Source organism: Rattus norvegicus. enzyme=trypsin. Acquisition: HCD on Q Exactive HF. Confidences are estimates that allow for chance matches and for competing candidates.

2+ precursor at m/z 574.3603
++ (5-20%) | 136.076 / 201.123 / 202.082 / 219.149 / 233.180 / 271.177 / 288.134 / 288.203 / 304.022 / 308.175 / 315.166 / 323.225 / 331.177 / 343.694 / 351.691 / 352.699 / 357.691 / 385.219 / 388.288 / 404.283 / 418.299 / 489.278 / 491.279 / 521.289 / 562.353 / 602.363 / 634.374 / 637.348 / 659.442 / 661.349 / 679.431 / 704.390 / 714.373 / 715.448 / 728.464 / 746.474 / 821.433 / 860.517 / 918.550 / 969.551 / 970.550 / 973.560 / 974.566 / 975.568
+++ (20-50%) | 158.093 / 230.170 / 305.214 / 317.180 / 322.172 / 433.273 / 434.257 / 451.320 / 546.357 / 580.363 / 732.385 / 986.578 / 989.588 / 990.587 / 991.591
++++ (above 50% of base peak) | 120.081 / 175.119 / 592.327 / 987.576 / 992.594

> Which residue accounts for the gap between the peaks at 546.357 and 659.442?
The spacing comes out at 113.085. That corresponds to leucine or isoleucine (L/I), residue mass 113.084.

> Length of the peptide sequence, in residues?
It contains 7 residues.

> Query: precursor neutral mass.
Applying (m/z − 1.00728) × 2 yields 1146.706 Da.

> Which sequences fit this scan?
(tmtpro)-QLISNIR 98%

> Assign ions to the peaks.
158.09 -> y1-NH3 | 175.12 -> y1 | 271.18 -> y2-NH3 | 288.20 -> y2 | 305.21 -> whole tag | 315.17 -> int. ISN | 385.22 -> y3-NH3 | 433.27 -> b1 | 489.28 -> y4 | 546.36 -> b2 | 602.36 -> y5 | 659.44 -> b3 | 715.45 -> y6 | 728.46 -> b4-H2O | 746.47 -> b4 | 860.52 -> b5

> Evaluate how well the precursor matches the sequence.
That is an error of +1.3 ppm, since the calculated m/z is 574.3595.

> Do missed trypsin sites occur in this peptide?
Missed cleavages: none.

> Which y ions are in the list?
y1, y2, y4, y5 and y6.

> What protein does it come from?
Squalene synthase (Fdft1, Q02769), residues 361 to 367 (not unique: other genes encoding it, 2).